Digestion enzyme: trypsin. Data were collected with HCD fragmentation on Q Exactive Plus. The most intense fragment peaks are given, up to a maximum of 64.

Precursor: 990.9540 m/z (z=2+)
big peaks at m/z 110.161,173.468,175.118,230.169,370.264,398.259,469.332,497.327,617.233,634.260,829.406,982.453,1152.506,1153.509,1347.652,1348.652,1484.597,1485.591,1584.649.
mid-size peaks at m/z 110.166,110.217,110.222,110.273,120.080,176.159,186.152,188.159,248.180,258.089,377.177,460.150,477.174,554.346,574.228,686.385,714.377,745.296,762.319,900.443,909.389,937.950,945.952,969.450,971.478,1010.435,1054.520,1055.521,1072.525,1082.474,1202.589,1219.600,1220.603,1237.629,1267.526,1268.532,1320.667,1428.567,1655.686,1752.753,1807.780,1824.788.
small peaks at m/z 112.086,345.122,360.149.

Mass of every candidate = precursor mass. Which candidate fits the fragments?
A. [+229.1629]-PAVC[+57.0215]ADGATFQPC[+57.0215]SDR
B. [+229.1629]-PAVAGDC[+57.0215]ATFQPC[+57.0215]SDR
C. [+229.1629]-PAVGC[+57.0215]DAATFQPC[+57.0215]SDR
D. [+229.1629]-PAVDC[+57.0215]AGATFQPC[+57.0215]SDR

C, namely [+229.1629]-PAVGC[+57.0215]DAATFQPC[+57.0215]SDR. b and y ion matches: 14 for A, 14 for B, 19 for C and 14 for D.

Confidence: 0.99
Peak labels:
112.086  imm(R-NH3)
120.080  imm(F)
175.118  y1
230.169  tag ion
258.089  internal PC[+57.0215]
345.122  internal PC[+57.0215]S
360.149  y3-NH3
370.264  a2
377.177  y3
398.259  b2
460.150  internal PC[+57.0215]SD
469.332  a3
497.327  b3
554.346  b4
617.233  y5-NH3
634.260  y5
686.385  a5
714.377  b5
745.296  y6-NH3
762.319  y6
829.406  b6
900.443  b7
909.389  y7
971.478  b8
1010.435  y8
1054.520  b9-H2O
1072.525  b9
1152.506  y10
1219.600  b10
1267.526  y11
1347.652  b11
1348.652  b11 iso1
1484.597  y13